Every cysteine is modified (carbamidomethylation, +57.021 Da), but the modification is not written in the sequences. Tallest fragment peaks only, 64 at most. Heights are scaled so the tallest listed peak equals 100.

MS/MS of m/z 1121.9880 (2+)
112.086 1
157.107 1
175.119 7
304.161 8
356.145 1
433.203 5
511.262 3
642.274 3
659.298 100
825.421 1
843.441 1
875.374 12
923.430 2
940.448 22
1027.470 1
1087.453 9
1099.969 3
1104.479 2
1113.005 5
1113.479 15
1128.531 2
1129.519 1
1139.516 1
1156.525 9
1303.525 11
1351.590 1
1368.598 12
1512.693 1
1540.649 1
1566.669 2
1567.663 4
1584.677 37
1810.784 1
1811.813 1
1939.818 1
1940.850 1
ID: RGPAETAAADSEPDTDPEEER (prob. 0.99)
PTMs: none
Chemical formula: C89H139N27O41
Share of listed intensity explained: 93%
Measured neutral mass: 2241.961 Da
What each peak is: imm(R-NH3) 112.086, y1-H2O 157.107, y1 175.119, y2 304.161, int PEE 356.145, y3 433.203, b5 511.262, y5-NH3 642.274, y5 659.298, b9 825.421, y7 875.374, b10-NH3 923.430, b10 940.448, y9 1087.453, precursor-NH3++ 1113.479, a12 1128.531, b12 1156.525, y11 1303.525, b14 1368.598, b16-H2O 1566.669, b16-NH3 1567.663, b16 1584.677, b18 1810.784, b19 1939.818

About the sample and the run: Conditions of this sample: run type: standard. Fragmentation by HCD. The peptides are synthetic standards.